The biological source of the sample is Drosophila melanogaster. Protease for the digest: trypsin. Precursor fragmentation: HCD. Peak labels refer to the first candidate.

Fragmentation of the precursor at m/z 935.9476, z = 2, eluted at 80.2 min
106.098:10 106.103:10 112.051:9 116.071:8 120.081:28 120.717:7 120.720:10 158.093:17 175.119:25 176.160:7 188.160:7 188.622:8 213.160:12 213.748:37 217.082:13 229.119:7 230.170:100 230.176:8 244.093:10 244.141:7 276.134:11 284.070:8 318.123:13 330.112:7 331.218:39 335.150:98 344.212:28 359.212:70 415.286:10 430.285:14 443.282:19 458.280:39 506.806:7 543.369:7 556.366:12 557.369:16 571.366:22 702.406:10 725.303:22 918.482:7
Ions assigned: 175.119 y1+ +R | 335.150 y2+ +C(cam) | 725.303 y5+ +FQD | 359.212 b1+ +(tmt)-E | 458.280 b2+ +V | 571.366 b3+ +I | 702.406 b4+ +M | 918.482 b6+ +SE | 158.093 y1-NH3+ | 318.123 y2-NH3+ | 331.218 a1+ | 430.285 a2+ | 543.369 a3+ | 213.160 int(VI) | 217.082 int(SE) | 229.119 int(ID) | 244.093 int(QD) | 276.134 int(FQ) | 120.081 imm. F | 230.170 whole tag
First choice: (tmt)-EVIMSEIDFQDC(cam)R
Confidence: 99%
Mods: a TMT 6/10/11-plex tag on the N-terminus and carbamidomethylation on C12 | Molecular formula: C76[13C]4H128N19[15N]O27S2 | Matched intensity: 71% | Bonds covered: 8 of 12 | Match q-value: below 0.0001 | Stretches of unproven order: S5-E6, I7-D8, F9-D11